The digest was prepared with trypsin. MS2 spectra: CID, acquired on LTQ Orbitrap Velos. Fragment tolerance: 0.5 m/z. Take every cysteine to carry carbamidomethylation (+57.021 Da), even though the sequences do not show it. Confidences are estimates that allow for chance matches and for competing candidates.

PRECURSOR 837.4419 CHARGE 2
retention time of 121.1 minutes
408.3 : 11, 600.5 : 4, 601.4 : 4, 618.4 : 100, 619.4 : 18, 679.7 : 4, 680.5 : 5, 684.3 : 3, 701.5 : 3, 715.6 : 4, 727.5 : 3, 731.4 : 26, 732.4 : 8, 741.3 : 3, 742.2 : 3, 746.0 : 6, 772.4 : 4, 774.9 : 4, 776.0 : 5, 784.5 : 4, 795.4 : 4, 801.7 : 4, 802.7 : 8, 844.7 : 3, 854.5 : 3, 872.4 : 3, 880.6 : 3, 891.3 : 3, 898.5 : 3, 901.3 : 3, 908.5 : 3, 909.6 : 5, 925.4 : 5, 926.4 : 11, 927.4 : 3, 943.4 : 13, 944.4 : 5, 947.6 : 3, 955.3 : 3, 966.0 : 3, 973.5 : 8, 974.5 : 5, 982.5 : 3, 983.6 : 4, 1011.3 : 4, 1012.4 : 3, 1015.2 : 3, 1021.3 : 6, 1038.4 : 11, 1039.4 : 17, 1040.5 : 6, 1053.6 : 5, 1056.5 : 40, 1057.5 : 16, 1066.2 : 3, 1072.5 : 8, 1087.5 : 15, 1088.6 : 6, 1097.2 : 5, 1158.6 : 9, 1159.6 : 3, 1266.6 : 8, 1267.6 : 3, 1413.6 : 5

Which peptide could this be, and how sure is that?
1. ALSDEANELLPIFNK	near certain

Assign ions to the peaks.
{"y3": 408.3, "y5-17": 601.4, "y5": 618.4, "y5+i": 619.4, "b7-17": 684.3, "y6": 731.4, "y6+i": 732.4, "b9-18": 925.4, "b9-17": 926.4, "b9-17+i": 927.4, "b9": 943.4, "b9+i": 944.4, "y8": 973.5, "y8+i": 974.5, "b10-18": 1038.4, "b10-17": 1039.4, "b10-17+i": 1040.5, "b10": 1056.5, "b10+i": 1057.5, "y9": 1087.5, "y9+i": 1088.6, "y10": 1158.6, "y10+i": 1159.6, "b12": 1266.6, "b12+i": 1267.6, "b13": 1413.6}

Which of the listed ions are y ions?
y3, y5, y6, y8, y9 and y10.